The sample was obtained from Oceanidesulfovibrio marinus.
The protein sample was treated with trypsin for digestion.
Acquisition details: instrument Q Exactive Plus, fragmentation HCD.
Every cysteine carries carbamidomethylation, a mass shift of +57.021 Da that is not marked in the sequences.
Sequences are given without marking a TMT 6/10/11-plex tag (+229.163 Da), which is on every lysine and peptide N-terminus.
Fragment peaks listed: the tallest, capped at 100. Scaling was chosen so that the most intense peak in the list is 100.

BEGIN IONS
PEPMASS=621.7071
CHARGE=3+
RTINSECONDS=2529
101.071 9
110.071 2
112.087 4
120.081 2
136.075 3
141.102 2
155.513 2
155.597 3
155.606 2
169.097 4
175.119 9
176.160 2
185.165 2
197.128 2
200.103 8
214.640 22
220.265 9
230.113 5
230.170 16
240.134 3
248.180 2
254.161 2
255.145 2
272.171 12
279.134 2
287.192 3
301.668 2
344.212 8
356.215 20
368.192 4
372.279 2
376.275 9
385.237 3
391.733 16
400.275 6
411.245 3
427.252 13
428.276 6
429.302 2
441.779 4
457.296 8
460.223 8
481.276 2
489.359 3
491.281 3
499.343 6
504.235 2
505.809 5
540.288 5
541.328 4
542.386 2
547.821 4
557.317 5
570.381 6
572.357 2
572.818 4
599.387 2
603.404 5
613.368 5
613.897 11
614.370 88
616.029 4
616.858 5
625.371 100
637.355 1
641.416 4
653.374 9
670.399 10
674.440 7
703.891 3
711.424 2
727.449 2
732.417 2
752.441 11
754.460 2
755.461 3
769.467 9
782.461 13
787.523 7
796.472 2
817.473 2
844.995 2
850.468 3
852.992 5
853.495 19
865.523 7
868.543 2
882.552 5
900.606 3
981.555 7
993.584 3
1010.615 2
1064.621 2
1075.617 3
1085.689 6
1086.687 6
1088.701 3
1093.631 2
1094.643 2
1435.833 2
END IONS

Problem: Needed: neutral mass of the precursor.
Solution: The calculation (m/z − 1.00728) × 3 returns 1862.099 Da.

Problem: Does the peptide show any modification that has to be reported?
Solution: No.

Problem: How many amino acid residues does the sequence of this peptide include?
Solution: Residue count: 15.

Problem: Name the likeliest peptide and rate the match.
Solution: GLVDPAAQLVLERPR (prob. 0.99)

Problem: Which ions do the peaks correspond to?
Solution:
y_11++ 625.371
b_4+ 614.370
y_3++ 214.640
b_7+ 853.495
cleaved tag 230.170
b_6+ 782.461
y_2+ 272.171
y_6-NH3+ 752.441
y_5+ 670.399
y_1+ 175.119
y_6+ 769.467
imm. Q 101.071
y_5-NH3+ 653.374
int. AQ 200.103
b_8+ 981.555
y_7-NH3+ 865.523
b_2+ 400.275
b_3+ 499.343
y_3+ 428.276
y_7+ 882.552
y_8++ 505.809
y_11-NH3++ 616.858
y_4-NH3+ 540.288
y_4+ 557.317
precursor-NH3+++ 616.029
int. PAAQ 368.192
int. PA 169.097
imm. R-NH3 112.087
y_7++ 441.779
y_9++ 541.328
b_1+ 287.192
y_6++ 385.237
int. PAA 240.134
y_8-NH3+ 993.584
y_3-NH3+ 411.245
y_9-NH3+ 1064.621
b_13++ 796.472
b_9+ 1094.643
a_2+ 372.279
b_14++ 844.995
y_2-H2O+ 254.161
a_6+ 754.460
b_5+ 711.424
y_8+ 1010.615
int. PAAQL 481.276
y_13++ 732.417
y_2-NH3+ 255.145
b_12+ 1435.833
int. PA-CO 141.102

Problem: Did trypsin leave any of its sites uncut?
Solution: The peptide contains none.

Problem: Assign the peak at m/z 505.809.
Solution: It is y_8++ at m/z 505.809: the last 8 residues (QLVLERPR), charge 2+.

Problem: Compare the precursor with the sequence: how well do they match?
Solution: The expected m/z is 621.7053, making the error +2.9 ppm.